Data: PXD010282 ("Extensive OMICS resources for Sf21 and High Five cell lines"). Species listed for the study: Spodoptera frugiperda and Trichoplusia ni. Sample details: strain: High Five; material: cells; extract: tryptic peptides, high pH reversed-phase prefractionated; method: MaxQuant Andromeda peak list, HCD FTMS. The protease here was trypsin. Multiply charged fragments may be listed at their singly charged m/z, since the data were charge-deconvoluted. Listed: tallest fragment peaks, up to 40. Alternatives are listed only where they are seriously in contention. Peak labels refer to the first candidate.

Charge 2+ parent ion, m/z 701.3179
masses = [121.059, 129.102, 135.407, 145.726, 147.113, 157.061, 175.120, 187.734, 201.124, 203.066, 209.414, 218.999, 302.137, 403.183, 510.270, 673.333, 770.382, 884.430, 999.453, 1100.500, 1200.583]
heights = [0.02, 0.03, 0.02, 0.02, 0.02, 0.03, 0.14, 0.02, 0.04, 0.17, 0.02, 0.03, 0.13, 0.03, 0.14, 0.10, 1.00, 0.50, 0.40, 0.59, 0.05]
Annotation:
175.120,y(1)
201.124,int VT
203.066,b(2)
302.137,b(3)
403.183,b(4)
510.270,y(4)
673.333,y(5)
770.382,y(6)
884.430,y(7)
999.453,y(8)
1100.500,y(9)
Candidates, best first:
1. SDVTDNPYSTFR	firm, 99%
Mods: none | Calculated monoisotopic mass: 1400.6208 Da | Precursor error: +0.3 ppm | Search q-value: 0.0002 | Residues the ladder does not order: S1-D2, S9-F11